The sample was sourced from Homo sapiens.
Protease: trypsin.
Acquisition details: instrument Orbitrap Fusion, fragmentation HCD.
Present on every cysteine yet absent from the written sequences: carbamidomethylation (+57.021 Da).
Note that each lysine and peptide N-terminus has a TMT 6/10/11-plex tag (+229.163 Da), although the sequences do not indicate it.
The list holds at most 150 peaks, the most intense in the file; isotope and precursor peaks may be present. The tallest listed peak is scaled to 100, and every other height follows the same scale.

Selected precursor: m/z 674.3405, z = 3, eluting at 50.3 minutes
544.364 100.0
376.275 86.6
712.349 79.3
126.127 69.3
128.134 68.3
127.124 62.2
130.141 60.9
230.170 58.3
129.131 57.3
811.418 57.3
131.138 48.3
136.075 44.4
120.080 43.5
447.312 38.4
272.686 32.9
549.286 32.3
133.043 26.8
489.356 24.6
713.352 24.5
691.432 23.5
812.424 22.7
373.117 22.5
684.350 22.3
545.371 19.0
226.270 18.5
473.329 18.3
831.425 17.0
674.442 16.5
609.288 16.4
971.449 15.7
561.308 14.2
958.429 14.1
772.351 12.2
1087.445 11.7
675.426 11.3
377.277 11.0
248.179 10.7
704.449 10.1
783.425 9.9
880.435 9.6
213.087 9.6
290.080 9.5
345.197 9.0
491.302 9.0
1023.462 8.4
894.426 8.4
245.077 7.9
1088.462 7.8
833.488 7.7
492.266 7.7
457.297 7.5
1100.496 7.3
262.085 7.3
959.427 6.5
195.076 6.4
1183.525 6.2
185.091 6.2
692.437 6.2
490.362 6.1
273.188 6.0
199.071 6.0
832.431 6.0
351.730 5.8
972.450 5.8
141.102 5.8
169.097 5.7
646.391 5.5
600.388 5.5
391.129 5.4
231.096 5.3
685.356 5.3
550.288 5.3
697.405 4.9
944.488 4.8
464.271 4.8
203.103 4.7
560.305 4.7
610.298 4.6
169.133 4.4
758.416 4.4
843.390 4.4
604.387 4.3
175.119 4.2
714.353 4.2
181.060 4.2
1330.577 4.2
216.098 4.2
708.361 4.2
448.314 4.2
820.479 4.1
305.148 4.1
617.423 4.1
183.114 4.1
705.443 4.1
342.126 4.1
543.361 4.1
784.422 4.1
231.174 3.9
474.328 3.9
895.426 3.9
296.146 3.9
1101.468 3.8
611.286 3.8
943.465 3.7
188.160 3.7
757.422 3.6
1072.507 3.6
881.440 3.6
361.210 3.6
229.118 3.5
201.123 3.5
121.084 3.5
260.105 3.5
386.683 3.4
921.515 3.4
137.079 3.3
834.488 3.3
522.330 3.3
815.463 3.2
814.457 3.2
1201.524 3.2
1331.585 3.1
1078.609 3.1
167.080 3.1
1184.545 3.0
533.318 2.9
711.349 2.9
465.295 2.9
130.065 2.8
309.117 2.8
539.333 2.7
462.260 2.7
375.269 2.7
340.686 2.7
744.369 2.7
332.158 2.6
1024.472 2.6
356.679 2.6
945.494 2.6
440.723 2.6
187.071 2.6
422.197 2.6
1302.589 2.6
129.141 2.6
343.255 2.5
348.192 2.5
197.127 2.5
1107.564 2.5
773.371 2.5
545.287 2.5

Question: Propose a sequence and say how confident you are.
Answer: {"DFGYVCETEFPAK": "99%"}

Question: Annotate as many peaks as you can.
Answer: 376.275 is y1 | 447.312 is y2 | 544.364 is y3 | 272.686 is y3++ | 691.432 is y4 | 820.479 is y5 | 921.515 is y6 | 345.197 is b1 | 492.266 is b2 | 549.286 is b3 | 712.349 is b4 | 811.418 is b5 | 971.449 is b6 | 1100.496 is b7 | 1330.577 is b9 | 1183.525 is b8-H2O | 464.271 is a2 | 684.350 is a4 | 783.425 is a5 | 1302.589 is a9 | 141.102 is internal PA-CO | 169.097 is internal PA | 203.103 is internal ET-CO | 213.087 is internal ET-H2O | 231.096 is internal ET | 260.105 is internal VC | 262.085 is internal CE-CO | 290.080 is internal CE | 373.117 is internal CET-H2O | 391.129 is internal CET | 120.080 is immonium F | 133.043 is immonium C(cam) | 136.075 is immonium Y | 230.170 is cleaved tag | 126.127 is reporter | 127.124 is reporter | 128.134 is reporter | 129.131 is reporter | 129.141 is reporter | 130.141 is reporter | 131.138 is reporter | 121.084 is immonium F M+1 | 137.079 is immonium Y M+1 | 231.174 is cleaved tag M+1 | 273.188 is y3++ M+1 | 377.277 is y1 M+1 | 448.314 is y2 M+1 | 545.371 is y3 M+1 | 550.288 is b3 M+1 | 685.356 is a4 M+1 | 692.437 is y4 M+1 | 713.352 is b4 M+1 | 714.353 is b4 M+2 | 784.422 is a5 M+1 | 812.424 is b5 M+1 | 972.450 is b6 M+1 | 1331.585 is b9 M+1

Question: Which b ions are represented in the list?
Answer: b1, b2, b3, b4, b5, b6, b7 and b9.

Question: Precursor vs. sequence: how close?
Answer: Calculated m/z 674.3412 implies an error of -1.0 ppm.

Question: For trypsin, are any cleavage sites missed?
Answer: No.

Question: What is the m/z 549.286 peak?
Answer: The peak at m/z 549.286 is the ion b3, which here means the first 3 residues (DFG), charge 1+.